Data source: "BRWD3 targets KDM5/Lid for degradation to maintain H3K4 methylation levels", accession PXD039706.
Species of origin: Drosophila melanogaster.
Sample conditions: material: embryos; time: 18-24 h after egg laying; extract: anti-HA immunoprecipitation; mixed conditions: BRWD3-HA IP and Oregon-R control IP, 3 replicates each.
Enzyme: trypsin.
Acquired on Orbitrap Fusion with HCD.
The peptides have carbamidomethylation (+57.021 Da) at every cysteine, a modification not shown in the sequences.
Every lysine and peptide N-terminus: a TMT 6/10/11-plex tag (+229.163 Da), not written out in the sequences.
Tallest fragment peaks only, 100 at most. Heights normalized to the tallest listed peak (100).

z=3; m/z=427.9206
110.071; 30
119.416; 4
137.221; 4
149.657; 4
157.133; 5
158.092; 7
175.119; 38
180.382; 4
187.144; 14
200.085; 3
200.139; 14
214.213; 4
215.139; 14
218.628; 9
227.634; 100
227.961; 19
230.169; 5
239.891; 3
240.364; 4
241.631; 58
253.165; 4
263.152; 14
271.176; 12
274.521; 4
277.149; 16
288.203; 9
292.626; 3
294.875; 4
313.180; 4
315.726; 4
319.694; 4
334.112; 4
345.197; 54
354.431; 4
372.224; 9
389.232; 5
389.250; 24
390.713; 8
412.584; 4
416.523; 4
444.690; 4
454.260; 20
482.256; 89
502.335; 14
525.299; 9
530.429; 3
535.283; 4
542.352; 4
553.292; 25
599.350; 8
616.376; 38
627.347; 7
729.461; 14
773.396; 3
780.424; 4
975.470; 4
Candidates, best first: {"DHALNITLR": "99%"}
Theoretical neutral mass: 1280.7404 Da; Mass error: -0.3 ppm; Explained intensity: 67%; Protein: Actin-related protein 2/3 complex subunit 5 (Arpc5, Q9VQD8); Organism: Drosophila melanogaster; Measured neutral mass: 1280.740 Da; Order taken from the database: none
Assigned peaks: b2 482.26, b2²⁺ 241.63, b1 345.20, y1 175.12, y5 616.38, imm(H) 110.07, b3 553.29, y3 389.25, a2 454.26, b3²⁺ 277.15, internal IT 215.14, internal IT-CO 187.14, y6 729.46, y4 502.34, y2-NH3 271.18, y2 288.20, a3 525.30, y3-NH3 372.22, y5-NH3 599.35, b5²⁺ 390.71, y1-NH3 158.09, tag ion 230.17, b3-H2O 535.28, b5 780.42